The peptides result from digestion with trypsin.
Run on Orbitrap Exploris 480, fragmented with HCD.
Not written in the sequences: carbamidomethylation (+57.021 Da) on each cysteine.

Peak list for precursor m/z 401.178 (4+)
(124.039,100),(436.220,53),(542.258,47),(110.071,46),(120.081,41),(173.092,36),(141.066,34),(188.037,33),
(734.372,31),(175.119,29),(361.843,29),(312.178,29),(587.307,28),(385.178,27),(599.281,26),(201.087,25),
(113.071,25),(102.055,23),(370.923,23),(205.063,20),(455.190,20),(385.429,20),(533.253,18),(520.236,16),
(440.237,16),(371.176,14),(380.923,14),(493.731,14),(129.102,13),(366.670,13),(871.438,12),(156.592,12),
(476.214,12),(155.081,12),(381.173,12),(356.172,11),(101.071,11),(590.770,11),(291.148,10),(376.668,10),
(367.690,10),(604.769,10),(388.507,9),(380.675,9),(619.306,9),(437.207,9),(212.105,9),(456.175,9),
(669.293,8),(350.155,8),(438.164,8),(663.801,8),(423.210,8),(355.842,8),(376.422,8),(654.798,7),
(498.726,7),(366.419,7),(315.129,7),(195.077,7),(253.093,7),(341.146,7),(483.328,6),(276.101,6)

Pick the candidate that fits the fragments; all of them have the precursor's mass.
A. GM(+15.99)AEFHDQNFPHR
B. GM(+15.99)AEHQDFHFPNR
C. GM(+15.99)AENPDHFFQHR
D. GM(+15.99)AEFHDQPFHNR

Option C. How many b and y ions match? 7 for A, 5 for B, 17 for C and 5 for D.

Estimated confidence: very high, 99%
Ions assigned: 101.071 -> imm Q; 102.055 -> imm E; 110.071 -> imm H; 120.081 -> imm F; 141.066 -> b2-CH4SO+; 156.592 -> y2++; 173.092 -> int. AE-CO; 175.119 -> y1+; 201.087 -> int. AE; 205.063 -> b2+; 253.093 -> int. DH; 276.101 -> b3+; 291.148 -> y6+++; 312.178 -> y2+; 315.129 -> int. AEN; 341.146 -> b4-CH4SO+; 361.843 -> y8+++; 367.690 -> y5++; 385.178 -> p-CH4SO++++; 385.429 -> p-CH4SO++++ M+1; 423.210 -> y3-NH3+; 436.220 -> y6++; 440.237 -> y3+; 455.190 -> b5-CH4SO+; 456.175 -> int. ENPD; 493.731 -> y7++; 533.253 -> y8-H2O++; 542.258 -> y8++; 587.307 -> y4+; 590.770 -> y9-NH3++; 599.281 -> y9++; 654.798 -> y10-H2O++; 663.801 -> y10++; 734.372 -> y5+; 871.438 -> y6+